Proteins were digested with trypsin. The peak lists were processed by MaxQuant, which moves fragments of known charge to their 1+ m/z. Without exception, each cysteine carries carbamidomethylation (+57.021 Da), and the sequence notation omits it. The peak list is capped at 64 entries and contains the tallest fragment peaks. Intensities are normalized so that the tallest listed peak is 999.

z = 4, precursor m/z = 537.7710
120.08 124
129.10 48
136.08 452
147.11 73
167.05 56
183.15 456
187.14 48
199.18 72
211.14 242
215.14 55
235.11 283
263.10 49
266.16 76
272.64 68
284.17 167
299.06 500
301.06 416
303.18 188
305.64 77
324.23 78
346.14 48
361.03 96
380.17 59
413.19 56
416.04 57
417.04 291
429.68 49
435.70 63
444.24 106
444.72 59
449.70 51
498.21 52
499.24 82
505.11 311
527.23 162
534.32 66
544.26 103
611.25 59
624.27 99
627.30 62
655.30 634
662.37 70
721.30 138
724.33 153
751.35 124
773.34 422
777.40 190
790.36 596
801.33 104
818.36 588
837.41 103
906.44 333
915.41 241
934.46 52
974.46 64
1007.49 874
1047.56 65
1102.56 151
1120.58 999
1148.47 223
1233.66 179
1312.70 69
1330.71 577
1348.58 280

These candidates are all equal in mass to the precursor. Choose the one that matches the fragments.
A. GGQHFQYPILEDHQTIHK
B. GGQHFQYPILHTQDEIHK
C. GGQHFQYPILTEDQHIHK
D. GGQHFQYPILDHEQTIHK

C.

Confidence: secure, 99%
Peak labels: 120.08 -> immonium F | 129.10 -> y1-H2O | 136.08 -> immonium Y | 147.11 -> y1 | 183.15 -> int. PI-CO | 187.14 -> int. LT-CO | 211.14 -> int. PI | 215.14 -> int. LT | 266.16 -> y2-H2O | 284.17 -> y2 | 324.23 -> int. PIL | 380.17 -> b4 | 413.19 -> int. QHF | 444.24 -> y11 3+ | 444.72 -> y7-H2O 2+ | 449.70 -> b8-NH3 2+ | 499.24 -> a5 | 527.23 -> b5 | 534.32 -> y4 | 627.30 -> a6 | 655.30 -> b6 | 662.37 -> y5 | 777.40 -> y6 | 790.36 -> a7 | 801.33 -> b7-NH3 | 818.36 -> b7 | 906.44 -> y7 | 915.41 -> b8 | 1007.49 -> y8 | 1102.56 -> y9-H2O | 1120.58 -> y9 | 1233.66 -> y10 | 1312.70 -> y11-H2O | 1330.71 -> y11